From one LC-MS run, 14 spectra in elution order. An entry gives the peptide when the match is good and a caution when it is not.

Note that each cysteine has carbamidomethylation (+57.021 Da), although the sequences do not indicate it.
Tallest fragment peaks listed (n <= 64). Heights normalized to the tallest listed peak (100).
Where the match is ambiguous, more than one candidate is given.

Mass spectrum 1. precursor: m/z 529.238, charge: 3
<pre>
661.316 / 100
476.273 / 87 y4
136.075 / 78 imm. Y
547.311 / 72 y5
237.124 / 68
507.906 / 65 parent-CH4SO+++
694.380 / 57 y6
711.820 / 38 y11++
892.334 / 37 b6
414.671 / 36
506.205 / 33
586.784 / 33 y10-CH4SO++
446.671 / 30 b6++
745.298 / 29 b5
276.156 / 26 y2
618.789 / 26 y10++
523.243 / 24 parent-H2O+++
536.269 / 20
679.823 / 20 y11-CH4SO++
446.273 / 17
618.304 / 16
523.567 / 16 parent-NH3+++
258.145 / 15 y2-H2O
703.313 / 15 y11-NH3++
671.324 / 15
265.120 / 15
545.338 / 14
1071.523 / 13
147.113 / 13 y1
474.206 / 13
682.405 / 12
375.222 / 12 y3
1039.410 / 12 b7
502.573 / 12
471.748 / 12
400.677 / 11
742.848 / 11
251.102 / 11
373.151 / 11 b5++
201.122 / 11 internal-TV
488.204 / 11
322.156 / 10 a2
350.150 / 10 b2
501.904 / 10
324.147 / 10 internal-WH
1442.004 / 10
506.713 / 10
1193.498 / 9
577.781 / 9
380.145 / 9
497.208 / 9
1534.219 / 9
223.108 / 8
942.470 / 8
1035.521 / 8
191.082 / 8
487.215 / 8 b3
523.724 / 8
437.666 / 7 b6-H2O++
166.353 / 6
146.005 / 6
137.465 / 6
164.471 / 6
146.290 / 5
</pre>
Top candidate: YWHEEM[+15.9949]FATVEK
Reliability: very high, 99%

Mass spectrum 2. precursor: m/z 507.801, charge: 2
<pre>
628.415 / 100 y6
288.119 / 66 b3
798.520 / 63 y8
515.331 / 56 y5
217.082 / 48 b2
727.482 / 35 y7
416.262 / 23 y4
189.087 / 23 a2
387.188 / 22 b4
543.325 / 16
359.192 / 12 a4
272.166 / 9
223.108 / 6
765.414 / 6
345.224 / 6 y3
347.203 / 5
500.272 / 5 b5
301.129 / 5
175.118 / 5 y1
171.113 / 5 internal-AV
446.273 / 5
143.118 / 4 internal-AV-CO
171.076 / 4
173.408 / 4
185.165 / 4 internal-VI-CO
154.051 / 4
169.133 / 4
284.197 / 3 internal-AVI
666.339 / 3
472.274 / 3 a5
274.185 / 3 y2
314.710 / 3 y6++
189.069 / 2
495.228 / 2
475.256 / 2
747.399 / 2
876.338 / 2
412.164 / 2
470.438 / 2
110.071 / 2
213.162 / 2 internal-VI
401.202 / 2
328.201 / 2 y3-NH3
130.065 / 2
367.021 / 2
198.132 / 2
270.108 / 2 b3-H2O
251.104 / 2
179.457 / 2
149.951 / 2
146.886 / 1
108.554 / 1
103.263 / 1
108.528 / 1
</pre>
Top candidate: SEAVIVAAVR
Reliability: very high, 99%

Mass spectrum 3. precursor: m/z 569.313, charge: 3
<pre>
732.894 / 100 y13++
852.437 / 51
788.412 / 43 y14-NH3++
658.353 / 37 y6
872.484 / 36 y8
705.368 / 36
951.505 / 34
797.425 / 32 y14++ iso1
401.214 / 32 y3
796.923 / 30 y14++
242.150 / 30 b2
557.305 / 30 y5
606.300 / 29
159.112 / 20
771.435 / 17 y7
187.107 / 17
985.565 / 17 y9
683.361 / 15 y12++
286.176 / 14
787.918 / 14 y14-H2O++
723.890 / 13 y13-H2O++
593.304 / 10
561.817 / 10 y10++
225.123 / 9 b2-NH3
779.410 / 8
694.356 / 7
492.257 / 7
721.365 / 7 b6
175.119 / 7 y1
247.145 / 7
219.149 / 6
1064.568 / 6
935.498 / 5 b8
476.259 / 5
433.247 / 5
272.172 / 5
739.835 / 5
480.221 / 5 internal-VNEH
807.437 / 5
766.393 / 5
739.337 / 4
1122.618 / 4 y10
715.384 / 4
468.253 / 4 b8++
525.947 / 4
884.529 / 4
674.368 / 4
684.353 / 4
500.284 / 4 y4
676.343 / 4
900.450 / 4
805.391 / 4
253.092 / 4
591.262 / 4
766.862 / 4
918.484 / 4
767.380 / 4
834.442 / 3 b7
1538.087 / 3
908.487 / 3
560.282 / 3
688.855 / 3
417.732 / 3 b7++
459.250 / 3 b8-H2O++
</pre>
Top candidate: IQVNEHLTLTGVPER
Reliability: very high, 99%

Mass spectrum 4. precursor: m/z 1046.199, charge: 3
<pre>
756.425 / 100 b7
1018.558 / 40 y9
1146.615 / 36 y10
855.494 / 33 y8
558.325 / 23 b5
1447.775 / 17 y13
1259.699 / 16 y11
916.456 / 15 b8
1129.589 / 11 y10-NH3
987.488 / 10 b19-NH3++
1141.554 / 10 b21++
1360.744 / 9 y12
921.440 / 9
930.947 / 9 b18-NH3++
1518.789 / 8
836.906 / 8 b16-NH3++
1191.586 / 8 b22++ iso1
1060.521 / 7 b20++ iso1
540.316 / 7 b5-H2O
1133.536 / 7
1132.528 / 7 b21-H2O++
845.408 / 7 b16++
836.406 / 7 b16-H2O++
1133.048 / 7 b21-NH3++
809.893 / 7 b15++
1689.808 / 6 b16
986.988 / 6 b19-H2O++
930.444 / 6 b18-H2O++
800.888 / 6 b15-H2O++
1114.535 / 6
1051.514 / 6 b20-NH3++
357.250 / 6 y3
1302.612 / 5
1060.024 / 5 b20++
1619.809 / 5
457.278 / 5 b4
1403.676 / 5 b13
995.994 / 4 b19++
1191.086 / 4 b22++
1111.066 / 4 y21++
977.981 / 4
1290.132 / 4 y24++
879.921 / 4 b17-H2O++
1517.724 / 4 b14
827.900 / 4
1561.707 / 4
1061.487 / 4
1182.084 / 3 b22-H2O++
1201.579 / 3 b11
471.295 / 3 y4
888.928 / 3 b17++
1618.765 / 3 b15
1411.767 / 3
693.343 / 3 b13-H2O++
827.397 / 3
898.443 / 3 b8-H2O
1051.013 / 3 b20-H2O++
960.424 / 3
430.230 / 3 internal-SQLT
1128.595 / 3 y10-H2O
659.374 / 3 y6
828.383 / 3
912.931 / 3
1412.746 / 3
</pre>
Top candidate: KSQLTPTCPTSTTNTASTLQYVPSTNPLK
Reliability: very high, 99%

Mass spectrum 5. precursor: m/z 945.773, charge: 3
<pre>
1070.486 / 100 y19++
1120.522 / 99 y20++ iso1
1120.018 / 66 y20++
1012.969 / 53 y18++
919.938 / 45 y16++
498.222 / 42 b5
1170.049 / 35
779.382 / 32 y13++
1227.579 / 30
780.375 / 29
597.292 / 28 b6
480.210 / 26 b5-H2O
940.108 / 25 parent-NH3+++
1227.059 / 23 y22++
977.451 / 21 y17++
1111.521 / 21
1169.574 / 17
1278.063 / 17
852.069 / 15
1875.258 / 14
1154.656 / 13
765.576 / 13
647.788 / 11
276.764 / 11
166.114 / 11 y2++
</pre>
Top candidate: [-17.0265]-QAVTDVVDADGSHPDLTQEEADLDRR
Reliability: high, 90%

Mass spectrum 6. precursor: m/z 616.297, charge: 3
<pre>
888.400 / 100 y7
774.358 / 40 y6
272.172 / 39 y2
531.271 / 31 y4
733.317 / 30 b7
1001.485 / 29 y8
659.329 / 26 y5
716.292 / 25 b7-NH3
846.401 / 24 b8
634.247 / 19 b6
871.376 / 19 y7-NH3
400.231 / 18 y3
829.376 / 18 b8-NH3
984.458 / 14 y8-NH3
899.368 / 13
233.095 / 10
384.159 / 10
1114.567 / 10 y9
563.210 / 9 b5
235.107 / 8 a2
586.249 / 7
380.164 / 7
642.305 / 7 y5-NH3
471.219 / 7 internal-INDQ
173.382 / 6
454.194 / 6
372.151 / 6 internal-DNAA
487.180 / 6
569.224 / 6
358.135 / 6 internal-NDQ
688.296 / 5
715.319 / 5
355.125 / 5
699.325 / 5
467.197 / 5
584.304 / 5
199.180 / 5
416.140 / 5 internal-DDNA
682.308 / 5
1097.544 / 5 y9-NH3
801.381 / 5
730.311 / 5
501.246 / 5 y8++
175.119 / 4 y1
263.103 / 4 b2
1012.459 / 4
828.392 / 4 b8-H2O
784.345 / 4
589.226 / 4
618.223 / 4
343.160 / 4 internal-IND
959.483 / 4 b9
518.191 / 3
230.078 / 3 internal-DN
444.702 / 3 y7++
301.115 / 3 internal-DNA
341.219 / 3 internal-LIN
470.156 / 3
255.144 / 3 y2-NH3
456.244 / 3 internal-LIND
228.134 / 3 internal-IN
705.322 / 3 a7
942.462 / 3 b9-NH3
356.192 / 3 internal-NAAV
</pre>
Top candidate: FDDNAAVLINDQMQPR
Reliability: very high, 99%

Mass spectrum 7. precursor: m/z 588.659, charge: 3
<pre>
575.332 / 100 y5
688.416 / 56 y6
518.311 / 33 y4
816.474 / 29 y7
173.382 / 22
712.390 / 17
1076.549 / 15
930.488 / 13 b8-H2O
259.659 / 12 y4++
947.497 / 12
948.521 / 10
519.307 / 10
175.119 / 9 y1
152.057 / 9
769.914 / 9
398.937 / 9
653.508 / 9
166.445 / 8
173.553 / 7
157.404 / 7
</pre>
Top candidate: LPKPFYAMQLGPVFR
Reliability: high, 90%

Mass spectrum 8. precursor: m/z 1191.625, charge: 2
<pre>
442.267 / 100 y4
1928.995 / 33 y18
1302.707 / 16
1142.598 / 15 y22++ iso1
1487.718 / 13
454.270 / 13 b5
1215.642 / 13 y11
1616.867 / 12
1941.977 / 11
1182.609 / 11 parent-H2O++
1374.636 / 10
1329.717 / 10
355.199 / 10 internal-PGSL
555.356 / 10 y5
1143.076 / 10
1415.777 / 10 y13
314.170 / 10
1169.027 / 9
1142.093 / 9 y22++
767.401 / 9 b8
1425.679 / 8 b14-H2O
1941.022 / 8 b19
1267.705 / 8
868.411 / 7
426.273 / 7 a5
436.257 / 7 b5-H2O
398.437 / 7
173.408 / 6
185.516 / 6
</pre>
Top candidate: VPGSLPTDAESIFEEGVVIPPTK
Reliability: high, 90%

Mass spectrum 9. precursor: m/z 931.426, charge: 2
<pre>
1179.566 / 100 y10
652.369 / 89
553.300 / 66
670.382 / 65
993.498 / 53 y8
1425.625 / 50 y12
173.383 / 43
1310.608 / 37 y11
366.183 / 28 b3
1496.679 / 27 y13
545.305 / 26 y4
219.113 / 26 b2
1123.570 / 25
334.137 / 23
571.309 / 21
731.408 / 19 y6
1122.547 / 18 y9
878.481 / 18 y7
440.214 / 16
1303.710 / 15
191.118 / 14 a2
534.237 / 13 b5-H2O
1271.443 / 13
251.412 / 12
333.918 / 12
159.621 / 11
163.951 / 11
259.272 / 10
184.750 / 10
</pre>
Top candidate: AFFADMGEDFSVEQLR
Reliability: very high, 99%

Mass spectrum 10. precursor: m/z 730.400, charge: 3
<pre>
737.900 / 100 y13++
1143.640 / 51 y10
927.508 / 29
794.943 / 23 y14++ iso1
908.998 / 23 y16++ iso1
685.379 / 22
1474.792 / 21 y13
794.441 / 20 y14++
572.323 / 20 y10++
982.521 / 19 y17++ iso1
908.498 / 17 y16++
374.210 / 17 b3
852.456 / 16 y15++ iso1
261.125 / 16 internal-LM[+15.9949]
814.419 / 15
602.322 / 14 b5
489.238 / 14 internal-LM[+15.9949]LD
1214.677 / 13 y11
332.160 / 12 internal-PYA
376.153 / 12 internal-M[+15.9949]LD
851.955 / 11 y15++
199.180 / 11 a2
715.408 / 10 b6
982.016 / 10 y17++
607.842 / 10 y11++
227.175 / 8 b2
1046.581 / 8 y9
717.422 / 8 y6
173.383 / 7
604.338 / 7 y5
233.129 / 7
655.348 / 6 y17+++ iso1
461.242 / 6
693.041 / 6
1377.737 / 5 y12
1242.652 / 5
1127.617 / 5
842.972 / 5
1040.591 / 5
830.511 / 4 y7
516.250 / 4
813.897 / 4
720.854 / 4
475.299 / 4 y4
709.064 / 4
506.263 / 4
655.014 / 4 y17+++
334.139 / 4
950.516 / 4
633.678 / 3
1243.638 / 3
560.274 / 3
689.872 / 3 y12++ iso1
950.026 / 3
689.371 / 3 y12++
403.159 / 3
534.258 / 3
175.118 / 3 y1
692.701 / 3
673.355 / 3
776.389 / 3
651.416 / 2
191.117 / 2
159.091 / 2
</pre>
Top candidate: ILM[+15.9949]LDIPYAPSELIEATKR
Reliability: very high, 99%

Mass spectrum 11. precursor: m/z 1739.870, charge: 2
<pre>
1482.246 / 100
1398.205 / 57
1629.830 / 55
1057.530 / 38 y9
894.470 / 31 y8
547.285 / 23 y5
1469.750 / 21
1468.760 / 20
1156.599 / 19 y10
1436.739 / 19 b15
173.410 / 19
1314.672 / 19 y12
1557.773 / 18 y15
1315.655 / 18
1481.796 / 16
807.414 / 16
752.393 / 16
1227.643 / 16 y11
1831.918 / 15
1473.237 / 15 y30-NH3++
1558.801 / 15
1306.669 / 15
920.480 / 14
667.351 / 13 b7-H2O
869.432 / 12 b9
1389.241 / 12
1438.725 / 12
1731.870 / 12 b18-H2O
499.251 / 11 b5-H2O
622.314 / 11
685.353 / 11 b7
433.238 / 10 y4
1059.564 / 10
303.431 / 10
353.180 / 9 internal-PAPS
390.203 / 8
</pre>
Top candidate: TSLSQPAPSPTAANLPDTTASGVSAVYSFLNSQAK
Reliability: high, 90%

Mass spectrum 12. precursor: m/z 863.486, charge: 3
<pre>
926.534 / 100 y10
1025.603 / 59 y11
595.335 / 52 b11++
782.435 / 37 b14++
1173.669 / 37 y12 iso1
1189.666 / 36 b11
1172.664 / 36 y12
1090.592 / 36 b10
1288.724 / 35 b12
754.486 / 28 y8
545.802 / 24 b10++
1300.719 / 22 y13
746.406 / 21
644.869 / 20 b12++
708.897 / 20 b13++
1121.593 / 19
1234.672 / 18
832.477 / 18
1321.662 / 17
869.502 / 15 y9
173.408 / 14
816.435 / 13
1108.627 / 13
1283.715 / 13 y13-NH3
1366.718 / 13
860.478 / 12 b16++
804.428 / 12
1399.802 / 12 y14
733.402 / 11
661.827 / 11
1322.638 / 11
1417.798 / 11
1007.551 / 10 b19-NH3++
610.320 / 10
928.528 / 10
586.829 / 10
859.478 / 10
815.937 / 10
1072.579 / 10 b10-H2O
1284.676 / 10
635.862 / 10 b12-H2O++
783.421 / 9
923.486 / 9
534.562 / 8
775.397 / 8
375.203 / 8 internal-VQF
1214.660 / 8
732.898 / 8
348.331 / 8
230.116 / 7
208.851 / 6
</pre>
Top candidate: EVPRPPLATEVVQFVGDPVAAVVAK
Reliability: high, 90%
Likely co-fragmented peptide: SAAMMLDFLGDTAIAAK (2+), giving b3 230.116, y8 746.406, y11 1121.593, y12 1234.672

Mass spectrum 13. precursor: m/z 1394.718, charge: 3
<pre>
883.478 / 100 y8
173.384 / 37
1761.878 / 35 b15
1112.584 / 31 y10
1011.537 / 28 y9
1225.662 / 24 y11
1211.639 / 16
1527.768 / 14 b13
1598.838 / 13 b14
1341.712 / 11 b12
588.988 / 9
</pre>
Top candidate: FNLTPVAHNLYAWAYPGAAGILADSETLLTQPNNQAAIR
Reliability: low, 60%

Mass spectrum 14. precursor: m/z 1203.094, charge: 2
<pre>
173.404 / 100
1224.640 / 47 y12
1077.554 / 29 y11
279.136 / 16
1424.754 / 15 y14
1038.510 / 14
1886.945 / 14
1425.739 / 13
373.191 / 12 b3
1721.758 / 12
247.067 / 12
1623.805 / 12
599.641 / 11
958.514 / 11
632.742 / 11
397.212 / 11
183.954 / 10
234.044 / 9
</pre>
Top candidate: VCLFAQDFTVFGGALGEVFAEK
Reliability: low, 60%

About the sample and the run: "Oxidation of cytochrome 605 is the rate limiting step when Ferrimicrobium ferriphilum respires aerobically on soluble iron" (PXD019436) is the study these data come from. Biological source: Ferrimicrobium acidiphilum DSM 19497. Experimental condition: strain: DSM 19497; material: cells. Peptides were produced with trypsin as the protease. Fragmentation by HCD; spectra measured on Orbitrap Fusion.